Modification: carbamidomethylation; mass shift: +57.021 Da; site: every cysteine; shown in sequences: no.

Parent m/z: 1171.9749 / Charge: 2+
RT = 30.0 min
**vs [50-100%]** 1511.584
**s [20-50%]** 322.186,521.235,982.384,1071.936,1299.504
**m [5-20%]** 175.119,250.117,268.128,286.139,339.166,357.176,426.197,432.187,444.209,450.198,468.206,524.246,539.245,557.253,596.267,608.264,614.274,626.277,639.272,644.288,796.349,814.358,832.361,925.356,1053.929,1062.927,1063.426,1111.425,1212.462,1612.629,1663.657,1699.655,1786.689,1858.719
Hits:
1) EAPSTASSTPDSTEGGNDDSDFR [0.99]
Mods: none | Theoretical neutral mass: 2341.9418 Da | Precursor error: -2.8 ppm | Explained intensity: 77% | Source protein: Reticulon-2 (RTN2, O75298) | Residues: 13-35 | Taxon: Homo sapiens | Observed mass: 2341.935 Da | Order taken from the database: E1-A2, P3-A6, P10-D11, G16-D18, S20-D21
Fragment assignments: y(1) (175.119), y(2) (322.186), y(4) (524.246), y(5) (639.272), y(8) (925.356), y(9) (982.384), y(10) (1111.425), y(11) (1212.462), y(12) (1299.504), y(14) (1511.584), y(15) (1612.629), y(16) (1699.655), y(17) (1786.689), y(21)^2 (1071.936), b(6) (557.253), b(7) (644.288), b(9) (832.361), y(21)-H2O^2 (1062.927), y(21)-NH3^2 (1063.426), b(5)-H2O (468.206), b(6)-H2O (539.245), b(7)-H2O (626.277), b(9)-H2O (814.358), int. PST-H2O (268.128), int. PST (286.139), int. APST (357.176), int. PSTAS (444.209)

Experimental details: The analysed material came from Homo sapiens. The peptides result from digestion with trypsin. Fragmentation | HCD.